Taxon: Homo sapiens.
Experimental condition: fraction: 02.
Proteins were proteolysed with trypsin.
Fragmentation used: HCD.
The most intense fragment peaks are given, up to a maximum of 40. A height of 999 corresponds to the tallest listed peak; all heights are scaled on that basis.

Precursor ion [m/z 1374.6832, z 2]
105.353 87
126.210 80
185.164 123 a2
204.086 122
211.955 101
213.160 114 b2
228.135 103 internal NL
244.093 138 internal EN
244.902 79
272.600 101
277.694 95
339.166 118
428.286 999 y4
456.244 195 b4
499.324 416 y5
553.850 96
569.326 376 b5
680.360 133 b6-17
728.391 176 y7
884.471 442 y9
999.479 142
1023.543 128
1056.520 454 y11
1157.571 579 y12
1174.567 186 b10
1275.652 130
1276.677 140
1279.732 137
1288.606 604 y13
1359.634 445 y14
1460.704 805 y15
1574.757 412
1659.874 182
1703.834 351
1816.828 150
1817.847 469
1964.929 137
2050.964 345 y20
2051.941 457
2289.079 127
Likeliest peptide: IVENLQSFNEITAMTGDGVNDAPALK selected as M+1 [likely, 80%] / IVENLQSFN[+0.9840]EITAMTGDGVNDAPALK [unlikely, 10%]
A deamidated peptide is hard to tell from a heavier isotope of the unmodified one.
Taxon: Homo sapiens
Observed mass: 2747.352 Da (M+1 peak)